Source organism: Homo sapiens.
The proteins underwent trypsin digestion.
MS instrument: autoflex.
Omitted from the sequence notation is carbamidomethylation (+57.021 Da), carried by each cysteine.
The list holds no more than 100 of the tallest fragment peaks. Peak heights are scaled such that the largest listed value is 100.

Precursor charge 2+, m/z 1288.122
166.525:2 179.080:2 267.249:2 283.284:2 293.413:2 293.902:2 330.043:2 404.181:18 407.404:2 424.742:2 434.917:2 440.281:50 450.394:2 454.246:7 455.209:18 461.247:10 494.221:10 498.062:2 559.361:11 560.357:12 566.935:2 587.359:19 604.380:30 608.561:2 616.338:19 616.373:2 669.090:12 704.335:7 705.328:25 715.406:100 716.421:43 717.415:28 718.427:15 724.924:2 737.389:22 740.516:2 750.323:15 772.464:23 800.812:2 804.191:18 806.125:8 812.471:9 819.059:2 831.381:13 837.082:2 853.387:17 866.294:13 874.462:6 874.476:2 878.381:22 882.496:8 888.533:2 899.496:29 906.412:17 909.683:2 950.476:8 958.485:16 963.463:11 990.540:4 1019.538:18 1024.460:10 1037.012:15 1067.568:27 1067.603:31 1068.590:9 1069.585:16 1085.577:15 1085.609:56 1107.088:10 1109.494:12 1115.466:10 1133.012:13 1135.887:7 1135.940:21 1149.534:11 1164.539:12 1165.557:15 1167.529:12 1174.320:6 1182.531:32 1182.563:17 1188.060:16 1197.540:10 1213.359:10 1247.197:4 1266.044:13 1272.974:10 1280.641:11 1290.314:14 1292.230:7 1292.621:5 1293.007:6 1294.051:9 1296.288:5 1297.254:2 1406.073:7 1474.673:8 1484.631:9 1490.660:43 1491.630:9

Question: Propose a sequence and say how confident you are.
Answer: VIVQFQPSSVPDEWGTTQDGQTR, near certain

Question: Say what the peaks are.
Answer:
mz,ion
461.247,y4
704.335,y6
906.412,y8
963.463,y9
1149.534,y10
1490.660,y13
440.281,b4
587.359,b5
715.406,b6
812.471,b7
899.496,b8
1085.609,b10
1067.603,b10-18
1068.590,b10-17
1280.641,b12-17
559.361,a5

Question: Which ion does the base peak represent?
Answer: m/z 715.406 is due to b6, that is, the first 6 residues (VIVQFQ), charge 1+.

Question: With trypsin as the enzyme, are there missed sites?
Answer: No site was missed.

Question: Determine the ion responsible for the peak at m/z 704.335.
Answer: m/z 704.335 is labelled y6, which refers to the last 6 residues (QDGQTR), charge 1+.

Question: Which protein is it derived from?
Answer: SEC23-interacting protein (SEC23IP, Q9Y6Y8), residues 398 to 420.